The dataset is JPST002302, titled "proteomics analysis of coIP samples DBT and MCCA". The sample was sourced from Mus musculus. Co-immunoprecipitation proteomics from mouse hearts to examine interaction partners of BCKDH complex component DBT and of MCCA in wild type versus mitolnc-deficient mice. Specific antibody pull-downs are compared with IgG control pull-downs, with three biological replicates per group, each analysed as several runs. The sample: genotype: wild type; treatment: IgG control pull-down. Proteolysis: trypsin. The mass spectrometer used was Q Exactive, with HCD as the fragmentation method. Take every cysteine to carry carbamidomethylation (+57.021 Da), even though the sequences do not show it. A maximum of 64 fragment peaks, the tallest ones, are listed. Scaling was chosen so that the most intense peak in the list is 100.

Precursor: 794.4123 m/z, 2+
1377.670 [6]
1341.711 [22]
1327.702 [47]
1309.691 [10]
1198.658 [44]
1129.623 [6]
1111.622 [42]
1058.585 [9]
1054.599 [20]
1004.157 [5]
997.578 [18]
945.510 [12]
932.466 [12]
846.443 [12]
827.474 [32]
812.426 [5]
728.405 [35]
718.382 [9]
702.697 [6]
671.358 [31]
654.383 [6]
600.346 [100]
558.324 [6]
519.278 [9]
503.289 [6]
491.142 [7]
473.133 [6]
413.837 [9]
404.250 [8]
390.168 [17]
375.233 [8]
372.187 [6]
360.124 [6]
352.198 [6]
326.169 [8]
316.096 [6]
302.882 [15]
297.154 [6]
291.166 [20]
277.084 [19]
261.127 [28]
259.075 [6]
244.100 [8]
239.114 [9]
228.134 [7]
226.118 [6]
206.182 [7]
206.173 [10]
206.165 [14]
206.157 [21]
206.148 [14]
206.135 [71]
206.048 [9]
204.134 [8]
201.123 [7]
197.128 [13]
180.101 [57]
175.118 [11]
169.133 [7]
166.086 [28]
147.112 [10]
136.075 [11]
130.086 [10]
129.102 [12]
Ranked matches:
1. LM(ox)ESGGGLVQPGASLR, probability 0.99
Calculated monoisotopic mass: 1586.8086 Da; Matched intensity: 46%; Bond coverage: 11 of 15; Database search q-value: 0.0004; Organism: Mus musculus; Precursor neutral mass: 1586.810 Da
Labelled peaks: y1 = 175.118, y3 = 375.233, y5 = 503.289, y6 = 600.346, y7 = 728.405, y8 = 827.474, y10 = 997.578, y11 = 1054.599, y12 = 1111.622, y13 = 1198.658, y14 = 1327.702, b2 = 261.127, b3 = 390.168, y14-H2O = 1309.691, b2-CH4SO = 197.128, b3-CH4SO = 326.169, SL internal = 201.123, QP internal = 226.118, VQ internal = 228.134, M(ox)E-H2O internal = 259.075, M(ox)E internal = 277.084